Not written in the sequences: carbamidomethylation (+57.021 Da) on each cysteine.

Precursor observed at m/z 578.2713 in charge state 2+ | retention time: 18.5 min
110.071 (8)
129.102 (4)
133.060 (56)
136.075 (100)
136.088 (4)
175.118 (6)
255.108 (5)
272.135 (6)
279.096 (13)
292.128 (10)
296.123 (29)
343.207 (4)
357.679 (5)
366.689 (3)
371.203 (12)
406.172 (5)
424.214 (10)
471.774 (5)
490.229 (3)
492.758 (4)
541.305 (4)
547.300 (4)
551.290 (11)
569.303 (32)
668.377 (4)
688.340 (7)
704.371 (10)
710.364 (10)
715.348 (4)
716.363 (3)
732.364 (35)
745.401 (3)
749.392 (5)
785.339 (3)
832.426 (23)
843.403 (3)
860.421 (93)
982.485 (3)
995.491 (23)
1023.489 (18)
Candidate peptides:
#1 DRVPTYQYN (very strong)
Mods: none
Calculated monoisotopic mass: 1154.5356 Da
Precursor error: -6.6 ppm
Bond coverage: 6 of 8
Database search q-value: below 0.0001
Protein match: Caspase-7 (CASP7, P55210)
Protein positions: 53-61
Protein's organism: Homo sapiens
Observed mass: 1154.528 Da
Peak annotations: 136.075 immonium Y | 860.421 b(7) | 133.060 y(1) | 732.364 b(6) | 569.303 b(5) | 296.123 y(2) | 995.491 a(8) | 832.426 a(7) | 1023.489 b(8) | 279.096 y(2)-NH3 | 371.203 b(3) | 551.290 b(5)-H2O | 704.371 a(6) | 292.128 int YQ | 272.135 b(2) | 255.108 b(2)-NH3 | 357.679 b(6)-H2O^2+ | 406.172 y(3)-H2O | 343.207 a(3) | 541.305 a(5) | 490.229 int PTYQ | 785.339 y(6) | 843.403 b(7)-NH3 | 366.689 b(6)^2+

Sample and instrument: The sample was prepared from Homo sapiens. Digestion: trypsin. Setup: Orbitrap Exploris 480, HCD.